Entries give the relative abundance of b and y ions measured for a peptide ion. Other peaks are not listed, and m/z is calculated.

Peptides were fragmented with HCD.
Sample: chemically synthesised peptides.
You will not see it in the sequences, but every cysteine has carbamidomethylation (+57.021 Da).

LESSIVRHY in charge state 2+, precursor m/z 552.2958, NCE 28
<182.081, 20> <y1>
<243.134, 40> <b2>
<319.140, 6> <y2>
<330.166, 6> <b3>
<387.716, 2> <y6^2>
<393.229, 2> <b7^2>
<417.198, 3> <b4>
<431.233, 29> <y7^2>
<461.759, 8> <b8^2>
<475.241, 12> <y3>
<530.282, 2> <b5>
<574.310, 25> <y4>
<687.394, 13> <y5>
<774.426, 20> <y6>
<785.452, 10> <b7>
<861.458, 100> <y7>
<990.500, 38> <y8>

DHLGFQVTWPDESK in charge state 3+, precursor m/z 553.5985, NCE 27
<147.113, 2> <y1>
<234.145, 5> <y2>
<253.093, 9> <b2>
<288.137, 22> <y5^2>
<349.666, 15> <b6^2>
<363.187, 4> <y3>
<366.177, 8> <b3>
<381.177, 5> <y6^2>
<399.201, 5> <b7^2>
<423.199, 5> <b4>
<431.701, 2> <y7^2>
<449.725, 13> <b8^2>
<478.214, 5> <y4>
<570.267, 16> <b5>
<575.267, 100> <y5>
<698.326, 46> <b6>
<761.346, 37> <y6>
<797.394, 22> <b7>
<862.394, 31> <y7>
<898.442, 11> <b8>
<961.463, 7> <y8>
<1084.521, 1> <b9>

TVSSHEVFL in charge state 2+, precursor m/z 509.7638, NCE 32
<132.102, 61> <y1>
<201.123, 60> <b2>
<256.627, 2> <b5^2>
<279.170, 58> <y2>
<288.155, 2> <b3>
<321.148, 11> <b6^2>
<370.682, 2> <b7^2>
<512.246, 35> <b5>
<641.289, 100> <b6>
<644.340, 12> <y5>
<731.372, 4> <y6>
<740.357, 96> <b7>
<818.404, 39> <y7>
<887.426, 24> <b8>
<917.473, 3> <y8>

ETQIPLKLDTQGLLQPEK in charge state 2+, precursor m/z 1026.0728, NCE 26
<147.113, 3> <y1>
<359.156, 51> <b3>
<373.208, 100> <y3>
<472.240, 29> <b4>
<501.267, 16> <y4>
<569.293, 3> <b5>
<614.351, 7> <y5>
<662.859, 2> <b12^2>
<682.377, 2> <b6>
<685.388, 1> <y12^2>
<719.401, 5> <b13^2>
<727.435, 1> <y6>
<775.943, 3> <b14^2>
<784.456, 8> <y7>
<790.456, 64> <y14^2>
<810.472, 4> <b7>
<839.972, 5> <b15^2>
<846.998, 15> <y15^2>
<911.028, 7> <y16^2>
<912.515, 2> <y8>
<923.556, 8> <b8>
<961.552, 13> <y17^2>
<1013.563, 17> <y9>
<1038.583, 14> <b9>
<1128.589, 14> <y10>
<1139.631, 2> <b10>
<1241.674, 17> <y11>
<1267.689, 3> <b11>
<1369.769, 6> <y12>
<1437.795, 3> <b13>
<1482.853, 1> <y13>
<1550.879, 6> <b14>
<1579.905, 45> <y14>
<1678.937, 17> <b15>

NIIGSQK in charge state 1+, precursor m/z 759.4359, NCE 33
<147.113, 13> <y1>
<228.134, 82> <b2>
<275.171, 22> <y2>
<341.218, 27> <b3>
<362.203, 38> <y3>
<398.240, 12> <b4>
<419.225, 99> <y4>
<485.272, 9> <b5>
<532.309, 100> <y5>
<613.330, 3> <b6>
<645.393, 10> <y6>